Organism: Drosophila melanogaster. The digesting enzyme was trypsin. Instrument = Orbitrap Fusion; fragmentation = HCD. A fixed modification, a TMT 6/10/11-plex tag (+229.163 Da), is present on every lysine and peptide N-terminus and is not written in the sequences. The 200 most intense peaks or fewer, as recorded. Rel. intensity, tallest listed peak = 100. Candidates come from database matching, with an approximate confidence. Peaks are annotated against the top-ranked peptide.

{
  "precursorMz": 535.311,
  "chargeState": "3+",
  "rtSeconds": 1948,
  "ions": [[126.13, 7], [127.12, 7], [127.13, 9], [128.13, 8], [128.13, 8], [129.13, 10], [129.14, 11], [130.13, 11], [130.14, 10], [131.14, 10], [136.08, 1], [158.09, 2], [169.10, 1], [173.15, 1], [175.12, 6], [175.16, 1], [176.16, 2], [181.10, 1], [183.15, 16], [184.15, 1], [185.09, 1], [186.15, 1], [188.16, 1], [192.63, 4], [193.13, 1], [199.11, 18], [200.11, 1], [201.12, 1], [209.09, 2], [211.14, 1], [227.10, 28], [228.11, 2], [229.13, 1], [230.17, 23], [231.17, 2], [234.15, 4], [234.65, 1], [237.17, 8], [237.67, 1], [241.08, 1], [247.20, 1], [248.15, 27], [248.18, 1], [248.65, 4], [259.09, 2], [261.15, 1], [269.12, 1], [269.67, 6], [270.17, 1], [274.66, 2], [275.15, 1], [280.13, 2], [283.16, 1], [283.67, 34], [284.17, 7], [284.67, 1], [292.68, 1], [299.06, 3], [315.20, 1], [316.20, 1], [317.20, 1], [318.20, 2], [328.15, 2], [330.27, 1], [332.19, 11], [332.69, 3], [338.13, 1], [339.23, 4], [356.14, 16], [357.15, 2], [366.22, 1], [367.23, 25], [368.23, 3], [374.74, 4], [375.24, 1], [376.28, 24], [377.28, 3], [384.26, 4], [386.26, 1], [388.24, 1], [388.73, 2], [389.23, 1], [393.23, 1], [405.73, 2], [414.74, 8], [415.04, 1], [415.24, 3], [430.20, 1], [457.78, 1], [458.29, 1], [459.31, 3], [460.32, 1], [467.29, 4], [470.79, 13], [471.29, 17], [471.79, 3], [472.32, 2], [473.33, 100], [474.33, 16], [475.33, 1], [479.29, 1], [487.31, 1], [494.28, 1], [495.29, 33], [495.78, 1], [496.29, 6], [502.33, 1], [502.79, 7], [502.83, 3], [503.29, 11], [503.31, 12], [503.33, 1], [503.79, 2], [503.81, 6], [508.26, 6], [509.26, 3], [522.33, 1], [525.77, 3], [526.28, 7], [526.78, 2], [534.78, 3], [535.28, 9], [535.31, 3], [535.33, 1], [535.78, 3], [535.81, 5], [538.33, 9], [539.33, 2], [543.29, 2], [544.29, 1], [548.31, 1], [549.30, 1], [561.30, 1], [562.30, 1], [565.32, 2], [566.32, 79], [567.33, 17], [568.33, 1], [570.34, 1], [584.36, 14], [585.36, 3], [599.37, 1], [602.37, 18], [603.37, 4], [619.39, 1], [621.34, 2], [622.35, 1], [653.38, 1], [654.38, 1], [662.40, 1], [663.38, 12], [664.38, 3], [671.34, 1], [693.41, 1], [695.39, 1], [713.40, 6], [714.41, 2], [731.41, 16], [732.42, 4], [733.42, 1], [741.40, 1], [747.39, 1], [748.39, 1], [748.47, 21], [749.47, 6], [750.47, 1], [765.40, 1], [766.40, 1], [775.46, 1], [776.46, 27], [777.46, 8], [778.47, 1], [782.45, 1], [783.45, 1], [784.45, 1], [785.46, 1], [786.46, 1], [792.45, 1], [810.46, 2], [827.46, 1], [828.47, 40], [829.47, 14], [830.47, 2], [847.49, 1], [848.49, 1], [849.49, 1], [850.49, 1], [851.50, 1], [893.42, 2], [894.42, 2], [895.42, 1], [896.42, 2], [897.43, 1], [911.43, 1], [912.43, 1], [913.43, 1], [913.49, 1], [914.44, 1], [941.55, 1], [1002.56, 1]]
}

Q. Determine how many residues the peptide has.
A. 10 amino acid residues.

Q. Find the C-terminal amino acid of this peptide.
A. K = lysine.

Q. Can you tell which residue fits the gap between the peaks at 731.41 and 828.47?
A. They sit 97.06 apart, and that matches proline (P) (residue mass 97.05).

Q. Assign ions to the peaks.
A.
  376.28 y1
  473.33 y2
  237.17 y2^2
  602.37 y3
  731.41 y4
  828.47 y5
  414.74 y5^2
  941.55 y6
  367.23 b1
  495.29 b2
  248.15 b2^2
  566.32 b3
  283.67 b3^2
  663.38 b4
  332.19 b4^2
  776.46 b5
  388.73 b5^2
  1002.56 b7
  584.36 y3-18
  292.68 y3-18^2
  713.40 y4-18
  810.46 y5-18
  405.73 y5-18^2
  548.31 b3-18
  549.30 b3-17
  274.66 b3-18^2
  275.15 b3-17^2
  339.23 a1
  467.29 a2
  538.33 a3
  748.47 a5
  535.31 precursor^3
  169.10 int(AP)
  183.15 int(PI-28)
  199.11 int(PE-28)
  209.09 int(PE-18)
  211.14 int(PI)
  227.10 int(PE)
  241.08 int(EE-18)
  259.09 int(EE)
  338.13 int(PEE-18)
  356.14 int(PEE)
  230.17 tag ion
  126.13 tag reporter
  127.12 tag reporter
  127.13 tag reporter
  128.13 tag reporter
  128.13 tag reporter
  129.13 tag reporter
  129.14 tag reporter
  130.13 tag reporter
  130.14 tag reporter
  131.14 tag reporter
  184.15 int(PI-28)+i
  200.11 int(PE-28)+i
  228.11 int(PE)+i
  231.17 tag ion+i
  237.67 y2^2+i
  248.65 b2^2+i
  284.17 b3^2+i
  284.67 b3^2+2i
  332.69 b4^2+i
  357.15 int(PEE)+i
  368.23 b1+i
  377.28 y1+i
  389.23 b5^2+i
  415.24 y5^2+i
  474.33 y2+i
  475.33 y2+2i
  496.29 b2+i
  539.33 a3+i
  567.33 b3+i
  568.33 b3+2i
  585.36 y3-18+i
  603.37 y3+i
  664.38 b4+i
  714.41 y4-18+i
  732.42 y4+i
  733.42 y4+2i
  749.47 a5+i
  750.47 a5+2i
  777.46 b5+i
  778.47 b5+2i
  829.47 y5+i
  830.47 y5+2i

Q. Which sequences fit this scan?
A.
  HQAPIPEEPK, secure

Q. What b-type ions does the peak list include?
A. b1, b2, b3, b4, b5 and b7.

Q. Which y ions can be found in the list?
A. y1, y2, y3, y4, y5 and y6.